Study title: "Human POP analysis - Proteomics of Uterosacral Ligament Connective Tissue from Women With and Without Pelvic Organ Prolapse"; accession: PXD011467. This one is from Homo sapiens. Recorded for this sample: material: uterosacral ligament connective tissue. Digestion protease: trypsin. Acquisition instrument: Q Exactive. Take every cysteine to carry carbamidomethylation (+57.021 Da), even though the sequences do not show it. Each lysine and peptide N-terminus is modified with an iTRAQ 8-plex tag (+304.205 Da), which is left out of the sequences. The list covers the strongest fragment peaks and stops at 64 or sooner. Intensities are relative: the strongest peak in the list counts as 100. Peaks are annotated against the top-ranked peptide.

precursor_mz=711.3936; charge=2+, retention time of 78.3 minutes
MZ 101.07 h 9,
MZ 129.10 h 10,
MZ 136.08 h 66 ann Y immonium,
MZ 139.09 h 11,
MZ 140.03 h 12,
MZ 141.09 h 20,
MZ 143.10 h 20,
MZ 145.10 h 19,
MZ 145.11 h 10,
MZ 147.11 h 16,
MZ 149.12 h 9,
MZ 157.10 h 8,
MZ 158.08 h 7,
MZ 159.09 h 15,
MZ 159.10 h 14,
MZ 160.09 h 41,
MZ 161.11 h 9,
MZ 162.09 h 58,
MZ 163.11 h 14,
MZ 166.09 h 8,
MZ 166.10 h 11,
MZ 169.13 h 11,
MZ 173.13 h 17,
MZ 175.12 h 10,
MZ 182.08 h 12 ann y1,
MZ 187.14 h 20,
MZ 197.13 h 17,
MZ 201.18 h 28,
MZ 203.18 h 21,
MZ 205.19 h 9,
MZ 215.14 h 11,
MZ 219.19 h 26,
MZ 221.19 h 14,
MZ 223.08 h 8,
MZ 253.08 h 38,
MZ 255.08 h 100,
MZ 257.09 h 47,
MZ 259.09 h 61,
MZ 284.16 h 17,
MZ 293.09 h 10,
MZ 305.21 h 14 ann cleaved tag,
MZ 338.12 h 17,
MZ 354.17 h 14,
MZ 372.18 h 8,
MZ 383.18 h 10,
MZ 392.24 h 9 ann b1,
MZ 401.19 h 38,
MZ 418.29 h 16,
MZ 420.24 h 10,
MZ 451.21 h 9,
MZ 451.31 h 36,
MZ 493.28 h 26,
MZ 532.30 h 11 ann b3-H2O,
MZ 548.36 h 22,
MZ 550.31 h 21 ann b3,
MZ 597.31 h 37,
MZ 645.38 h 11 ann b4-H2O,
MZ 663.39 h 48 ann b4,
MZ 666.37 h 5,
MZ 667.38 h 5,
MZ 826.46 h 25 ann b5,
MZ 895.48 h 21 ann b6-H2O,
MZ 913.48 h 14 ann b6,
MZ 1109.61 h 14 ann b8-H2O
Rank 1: SGTLYSLTLY, probability 0.99
Modified residues: only the fixed ones | Formula: C59[13C]7H104N13[15N]O20 | Explained intensity: 20% | Backbone bonds with an ion: 6 of 9 | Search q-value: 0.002 | Observed mass: 1420.773 Da